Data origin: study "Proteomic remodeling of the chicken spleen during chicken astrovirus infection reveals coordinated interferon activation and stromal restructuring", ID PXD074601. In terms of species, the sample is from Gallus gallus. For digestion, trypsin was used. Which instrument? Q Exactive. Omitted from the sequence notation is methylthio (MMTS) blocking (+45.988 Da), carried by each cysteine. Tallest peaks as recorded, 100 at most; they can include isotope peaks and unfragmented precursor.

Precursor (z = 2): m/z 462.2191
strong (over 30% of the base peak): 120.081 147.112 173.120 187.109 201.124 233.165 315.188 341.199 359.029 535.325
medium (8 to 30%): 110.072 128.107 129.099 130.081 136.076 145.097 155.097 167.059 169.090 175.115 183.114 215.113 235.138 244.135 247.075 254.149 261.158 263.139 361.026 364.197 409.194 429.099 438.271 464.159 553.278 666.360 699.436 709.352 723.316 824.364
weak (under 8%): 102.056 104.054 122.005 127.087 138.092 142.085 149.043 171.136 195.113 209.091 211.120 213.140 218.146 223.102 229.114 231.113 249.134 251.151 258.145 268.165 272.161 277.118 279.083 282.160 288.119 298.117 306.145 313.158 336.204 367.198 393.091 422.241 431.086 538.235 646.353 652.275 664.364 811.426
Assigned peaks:
147.112	y1+ +K
409.194	y3+ +CI
538.235	y4+ +E
652.275	y5+ +N
723.316	y6+ +A
824.364	y7+ +T
201.124	b2+ +VT
272.161	b3+ +A
183.114	b2-H2O+
254.149	b3-H2O+
102.056	immonium E
Top hit: VTANECIK
P(correct): 0.99
Modified residues: only the fixed ones; Elemental formula: C37H66N10O13S2; Precursor error: -1.7 ppm; Backbone bonds with an ion: 6 of 7; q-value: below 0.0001; Neutral mass: 922.424 Da; Order not shown by the fragments: C6-I7